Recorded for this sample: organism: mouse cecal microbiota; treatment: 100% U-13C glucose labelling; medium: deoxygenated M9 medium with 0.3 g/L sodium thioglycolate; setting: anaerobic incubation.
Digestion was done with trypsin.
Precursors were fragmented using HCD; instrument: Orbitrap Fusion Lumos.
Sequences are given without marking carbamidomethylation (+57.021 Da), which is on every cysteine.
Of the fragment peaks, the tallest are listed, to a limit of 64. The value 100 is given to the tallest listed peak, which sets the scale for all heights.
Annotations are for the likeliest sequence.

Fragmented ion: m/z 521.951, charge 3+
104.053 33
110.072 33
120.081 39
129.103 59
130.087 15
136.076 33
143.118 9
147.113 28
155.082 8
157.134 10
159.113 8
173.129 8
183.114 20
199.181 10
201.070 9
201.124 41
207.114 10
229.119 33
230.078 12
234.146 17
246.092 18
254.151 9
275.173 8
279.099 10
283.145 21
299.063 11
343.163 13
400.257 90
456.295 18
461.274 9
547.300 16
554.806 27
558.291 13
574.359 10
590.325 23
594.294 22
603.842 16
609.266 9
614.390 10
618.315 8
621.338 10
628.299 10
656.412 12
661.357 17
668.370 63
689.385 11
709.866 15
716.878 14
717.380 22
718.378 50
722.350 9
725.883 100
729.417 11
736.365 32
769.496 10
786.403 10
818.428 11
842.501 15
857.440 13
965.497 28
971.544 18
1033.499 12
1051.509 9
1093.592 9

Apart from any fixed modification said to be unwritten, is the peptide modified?
The answer is no.

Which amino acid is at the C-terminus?
K (lysine).

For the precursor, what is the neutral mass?
With 1.00728 as the proton mass, (m/z − 1.00728) × 3 = 1562.831 Da.

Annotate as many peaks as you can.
[(110.072, "immonium H"), (129.103, "y1-H2O"), (130.087, "y1-NH3"), (147.113, "y1"), (155.082, "internal-PG"), (201.124, "a2"), (229.119, "b2"), (254.151, "internal-PGV"), (343.163, "internal-DGVA"), (400.257, "y4"), (554.806, "y10++"), (590.325, "y11++"), (614.390, "y6"), (668.370, "y13++"), (716.878, "y14-H2O++"), (717.380, "y14-H2O++ isotope"), (722.350, "b7"), (725.883, "y14++"), (729.417, "y7"), (842.501, "y8"), (971.544, "y9"), (1033.499, "b10-H2O"), (1051.509, "b10")]

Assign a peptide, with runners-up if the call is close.
IDGVAHELDTIPGVK, 0.99
Likely interfering peptide: MNDIKFEDLNLSK (3+, m/z 522.93): y2 234.146, b2 246.092, y4 461.274, y5 574.359, y6 689.385, y7 818.428, y8 965.497, y9 1093.592